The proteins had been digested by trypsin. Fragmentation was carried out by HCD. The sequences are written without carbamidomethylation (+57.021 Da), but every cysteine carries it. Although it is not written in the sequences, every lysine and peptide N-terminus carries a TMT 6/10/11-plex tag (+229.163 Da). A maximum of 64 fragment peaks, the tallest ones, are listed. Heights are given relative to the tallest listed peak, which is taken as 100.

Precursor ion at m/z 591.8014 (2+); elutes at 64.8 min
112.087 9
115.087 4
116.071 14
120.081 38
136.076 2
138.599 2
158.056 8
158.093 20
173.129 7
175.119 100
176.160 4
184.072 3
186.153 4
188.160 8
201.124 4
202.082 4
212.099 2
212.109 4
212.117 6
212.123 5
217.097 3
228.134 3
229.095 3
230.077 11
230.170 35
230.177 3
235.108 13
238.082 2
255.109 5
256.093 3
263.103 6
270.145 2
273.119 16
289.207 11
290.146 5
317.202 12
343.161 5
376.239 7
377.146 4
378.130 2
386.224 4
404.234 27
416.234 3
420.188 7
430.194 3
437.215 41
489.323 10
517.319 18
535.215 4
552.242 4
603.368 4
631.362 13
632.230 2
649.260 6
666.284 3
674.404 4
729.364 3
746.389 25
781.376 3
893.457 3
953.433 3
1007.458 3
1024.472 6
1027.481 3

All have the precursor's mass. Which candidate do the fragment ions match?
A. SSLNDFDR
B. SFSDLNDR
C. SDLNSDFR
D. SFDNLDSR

A
Looking at matched b and y ions, we get 11 for A, 4 for B, 4 for C and 2 for D.

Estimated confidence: 99%
Peaks accounted for: 112.087 -> Imm-R-NH3 | 120.081 -> Imm-F | 158.093 -> y1-NH3 | 173.129 -> SL-CO internal | 175.119 -> y1 | 201.124 -> SL internal | 202.082 -> ND-CO internal | 228.134 -> LN internal | 230.077 -> ND internal | 230.170 -> cleaved tag | 235.108 -> DF-CO internal | 263.103 -> DF internal | 273.119 -> y2-NH3 | 289.207 -> a1 | 290.146 -> y2 | 317.202 -> b1 | 343.161 -> LND internal | 376.239 -> a2 | 377.146 -> NDF internal | 378.130 -> DFD internal | 386.224 -> b2-H2O | 404.234 -> b2 | 420.188 -> y3-NH3 | 430.194 -> SLND internal | 437.215 -> y3 | 489.323 -> a3 | 517.319 -> b3 | 535.215 -> y4-NH3 | 552.242 -> y4 | 603.368 -> a4 | 631.362 -> b4 | 649.260 -> y5-NH3 | 666.284 -> y5 | 729.364 -> b5-NH3 | 746.389 -> b5 | 893.457 -> b6